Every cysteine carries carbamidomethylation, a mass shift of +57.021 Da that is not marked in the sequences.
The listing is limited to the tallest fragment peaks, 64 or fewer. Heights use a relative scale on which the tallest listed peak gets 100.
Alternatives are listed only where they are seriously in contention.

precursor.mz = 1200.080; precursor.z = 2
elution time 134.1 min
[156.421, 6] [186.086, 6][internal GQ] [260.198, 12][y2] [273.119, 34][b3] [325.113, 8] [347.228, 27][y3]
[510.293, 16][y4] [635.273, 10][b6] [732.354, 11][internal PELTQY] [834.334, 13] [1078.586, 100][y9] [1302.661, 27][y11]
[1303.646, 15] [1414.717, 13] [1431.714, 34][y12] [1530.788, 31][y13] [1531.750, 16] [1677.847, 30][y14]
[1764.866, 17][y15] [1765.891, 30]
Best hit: SGQFNTSFVESHPELTQYSIK (confident)
Theoretical neutral mass: 2398.1441 Da
Share of listed intensity explained: 78%
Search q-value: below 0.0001
From protein: Biotin carboxylase (PA5436, Q9HTD0)
Protein positions: 431-451
Measured neutral mass: 2398.145 Da

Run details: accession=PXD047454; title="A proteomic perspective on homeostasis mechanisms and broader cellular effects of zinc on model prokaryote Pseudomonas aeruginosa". Source species: Pseudomonas aeruginosa PAO1. Experimental condition: material: cells; medium: M9 minimal medium; time: 16 h (mid-log phase). Enzymatic digestion was performed using trypsin. Mass spectrometer used: Q Exactive.